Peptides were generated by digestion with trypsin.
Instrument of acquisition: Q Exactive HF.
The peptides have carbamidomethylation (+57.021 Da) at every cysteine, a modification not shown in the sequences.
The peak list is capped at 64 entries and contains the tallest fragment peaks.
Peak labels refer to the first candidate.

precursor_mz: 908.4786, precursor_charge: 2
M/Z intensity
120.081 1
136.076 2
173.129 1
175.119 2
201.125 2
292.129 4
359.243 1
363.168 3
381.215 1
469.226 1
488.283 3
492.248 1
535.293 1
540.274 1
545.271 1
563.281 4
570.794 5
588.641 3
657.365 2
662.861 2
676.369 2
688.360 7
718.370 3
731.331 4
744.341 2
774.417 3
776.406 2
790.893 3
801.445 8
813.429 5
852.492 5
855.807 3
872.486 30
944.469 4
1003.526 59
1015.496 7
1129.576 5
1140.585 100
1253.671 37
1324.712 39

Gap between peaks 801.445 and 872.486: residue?
The peaks are 71.041 apart, matching alanine (A) with residue mass 71.037.

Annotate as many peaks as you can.
175.119 -> y1; 359.243 -> y3; 488.283 -> y4; 688.360 -> y6; 801.445 -> y7; 872.486 -> y8; 1003.526 -> y9; 1140.585 -> y10; 570.794 -> y10++; 1253.671 -> y11; 1324.712 -> y12; 662.861 -> y12++; 201.125 -> b2; 492.248 -> b4; 563.281 -> b5; 676.369 -> b6; 813.429 -> b7; 944.469 -> b8; 1015.496 -> b9; 718.370 -> y13-NH3++; 545.271 -> b5-H2O; 173.129 -> a2; 535.293 -> a5; 292.129 -> int(YQ); 363.168 -> int(YQA); 136.076 -> immonium Y

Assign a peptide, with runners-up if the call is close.
SLYQALHMALAEELAR
Confidence: 99%

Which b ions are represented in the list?
b2, b4, b5, b6, b7, b8 and b9.

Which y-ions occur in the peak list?
y1, y3, y4, y6, y7, y8, y9, y10, y11 and y12.

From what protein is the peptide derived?
Pyruvate dehydrogenase E1 beta subunit,putative (BN1205_019750, B9Q6G0, Toxoplasma gondii), residues 142 to 157.